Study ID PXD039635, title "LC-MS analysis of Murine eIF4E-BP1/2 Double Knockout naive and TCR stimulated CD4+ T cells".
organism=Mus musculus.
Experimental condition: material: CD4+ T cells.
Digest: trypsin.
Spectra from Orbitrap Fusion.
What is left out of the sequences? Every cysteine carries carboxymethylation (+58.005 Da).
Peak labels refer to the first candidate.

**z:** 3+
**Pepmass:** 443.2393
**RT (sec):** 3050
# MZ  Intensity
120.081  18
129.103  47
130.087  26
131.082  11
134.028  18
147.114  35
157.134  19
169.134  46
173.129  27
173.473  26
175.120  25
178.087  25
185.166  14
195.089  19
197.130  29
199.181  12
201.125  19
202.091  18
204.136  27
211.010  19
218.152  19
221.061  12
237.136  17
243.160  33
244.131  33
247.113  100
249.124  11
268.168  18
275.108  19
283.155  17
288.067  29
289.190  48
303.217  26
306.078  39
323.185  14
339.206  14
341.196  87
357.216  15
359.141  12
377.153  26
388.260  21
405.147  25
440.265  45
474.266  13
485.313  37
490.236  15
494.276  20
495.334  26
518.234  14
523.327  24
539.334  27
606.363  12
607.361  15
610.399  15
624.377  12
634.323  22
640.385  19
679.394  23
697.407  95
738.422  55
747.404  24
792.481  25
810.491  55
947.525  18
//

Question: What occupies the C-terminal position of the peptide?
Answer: Lysine (K).

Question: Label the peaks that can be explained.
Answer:
ion	m/z
y1-H2O	129.103
y1-NH3	130.087
y1	147.114
y2	204.136
internal SGV	244.131
a2	247.113
b2	275.108
internal CSG-H2O	288.067
internal CSG	306.078
y3-H2O	323.185
y3	341.196
internal SGVL	357.216
internal CSGV	405.147
y4	440.265
a5	490.236
b5	518.234
y5	539.334
y6	640.385
y7-H2O	679.394
y7	697.407
y8-H2O	792.481
y8	810.491

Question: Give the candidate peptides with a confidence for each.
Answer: LCSGVLGTVVHGK (prob. 99%)

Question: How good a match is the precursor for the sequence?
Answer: The computed m/z is 443.2395; the error is therefore -0.4 ppm.

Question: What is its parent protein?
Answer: Mitochondrial carrier homolog 2 (Mtch2, Q791V5), residues 78 to 90.

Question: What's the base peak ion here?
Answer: The ion a2 accounts for m/z 247.113: the first 2 residues (LC), charge 1+, minus CO.